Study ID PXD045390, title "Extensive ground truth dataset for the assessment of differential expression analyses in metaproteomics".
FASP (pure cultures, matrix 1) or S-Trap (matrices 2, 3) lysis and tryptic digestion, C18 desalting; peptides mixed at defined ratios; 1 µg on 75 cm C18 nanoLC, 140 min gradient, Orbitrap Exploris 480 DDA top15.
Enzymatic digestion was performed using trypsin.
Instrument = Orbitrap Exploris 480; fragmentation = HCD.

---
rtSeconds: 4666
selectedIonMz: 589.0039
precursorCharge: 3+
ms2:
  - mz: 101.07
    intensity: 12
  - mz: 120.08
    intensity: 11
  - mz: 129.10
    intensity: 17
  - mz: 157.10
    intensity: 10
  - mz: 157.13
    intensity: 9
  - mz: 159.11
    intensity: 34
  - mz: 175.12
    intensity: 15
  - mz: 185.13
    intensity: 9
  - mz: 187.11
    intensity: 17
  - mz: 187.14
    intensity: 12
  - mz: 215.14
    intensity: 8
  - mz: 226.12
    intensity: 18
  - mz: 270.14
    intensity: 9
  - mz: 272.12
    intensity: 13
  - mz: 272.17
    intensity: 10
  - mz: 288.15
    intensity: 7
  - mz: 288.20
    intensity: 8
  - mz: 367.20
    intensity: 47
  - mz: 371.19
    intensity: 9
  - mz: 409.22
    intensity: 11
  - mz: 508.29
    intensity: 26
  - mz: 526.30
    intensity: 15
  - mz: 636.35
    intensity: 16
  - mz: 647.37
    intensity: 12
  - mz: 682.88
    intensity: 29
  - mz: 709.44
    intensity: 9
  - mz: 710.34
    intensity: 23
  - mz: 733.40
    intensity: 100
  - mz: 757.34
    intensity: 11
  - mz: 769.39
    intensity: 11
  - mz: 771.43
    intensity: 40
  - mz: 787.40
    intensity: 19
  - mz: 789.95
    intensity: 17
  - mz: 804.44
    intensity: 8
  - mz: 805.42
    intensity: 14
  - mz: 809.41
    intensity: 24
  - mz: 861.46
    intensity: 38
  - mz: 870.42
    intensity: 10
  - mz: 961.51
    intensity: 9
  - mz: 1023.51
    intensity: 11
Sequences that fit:
* SVTIALEPPRQEGVIR: 90%
Mods: none; Theoretical neutral mass: 1763.9894 Da; Mass error: +0.3 ppm; Share of listed intensity explained: 24%; Bond coverage: 7 of 15; Precursor neutral mass: 1763.990 Da; Order taken from the database: S1-V2, L6-E7, P8-V14
Annotated peaks: Q immonium at 101.07, a2 at 159.11, y1 at 175.12, b2 at 187.11, b3-H2O at 270.14, b3 at 288.15, y2 at 288.20, y9++ at 526.30, y11++ at 647.37, y12++ at 682.88, y14++ at 789.95
Probably co-isolated: EFKVEATVGAPQVAYR, 3+, precursor 588.98. Ions: y3 at 409.22, y4 at 508.29, y5 at 636.35, y6 at 733.40, y7 at 804.44, y8 at 861.46